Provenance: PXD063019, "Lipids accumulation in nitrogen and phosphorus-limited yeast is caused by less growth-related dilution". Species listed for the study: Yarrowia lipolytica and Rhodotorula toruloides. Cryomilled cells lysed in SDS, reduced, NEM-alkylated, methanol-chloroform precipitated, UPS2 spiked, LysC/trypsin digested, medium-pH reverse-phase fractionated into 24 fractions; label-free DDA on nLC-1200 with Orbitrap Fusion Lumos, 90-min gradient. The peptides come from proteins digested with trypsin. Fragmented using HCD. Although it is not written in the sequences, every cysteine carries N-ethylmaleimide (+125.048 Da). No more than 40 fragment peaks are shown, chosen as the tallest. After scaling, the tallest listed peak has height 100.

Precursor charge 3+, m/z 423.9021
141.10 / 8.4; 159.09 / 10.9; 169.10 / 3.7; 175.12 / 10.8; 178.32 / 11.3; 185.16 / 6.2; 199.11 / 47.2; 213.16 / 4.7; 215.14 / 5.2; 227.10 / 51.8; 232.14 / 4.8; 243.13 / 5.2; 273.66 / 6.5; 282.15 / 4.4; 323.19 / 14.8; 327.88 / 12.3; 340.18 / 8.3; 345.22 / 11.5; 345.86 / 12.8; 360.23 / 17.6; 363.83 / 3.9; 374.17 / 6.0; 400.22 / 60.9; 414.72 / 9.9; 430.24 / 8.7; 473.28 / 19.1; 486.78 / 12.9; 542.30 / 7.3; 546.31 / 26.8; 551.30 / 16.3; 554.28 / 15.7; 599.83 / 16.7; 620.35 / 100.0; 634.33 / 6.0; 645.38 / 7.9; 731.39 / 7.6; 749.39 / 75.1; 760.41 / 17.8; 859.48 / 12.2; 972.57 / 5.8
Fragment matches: 400.22 y(10)+++; 546.31 y(4)+; 760.41 y(6)+; 360.23 y(3)+; 599.83 y(10)++; 551.30 y(9)++; 554.28 int PELVD; 323.19 y(5)++; 486.78 y(8)++; 859.48 y(7)+; 159.09 Imm-W; 430.24 y(7)++; 141.10 a(2)+; 340.18 int PEL; 645.38 y(5)+; 542.30 y(9)-H2O++; 273.66 y(4)++; 972.57 y(8)+; 169.10 b(2)+
Leading candidate: APELVDVWGRK
Certainty: high, 99%
Modifications: none; Chemical formula: C58H92N16O16; Monoisotopic mass: 1268.6877 Da; Mass error: -2.6 ppm; Intensity explained: 40%; Backbone bonds with an ion: 8 of 10; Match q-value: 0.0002; Observed mass: 1268.684 Da; Order not fixed by the main ion series: G9-K11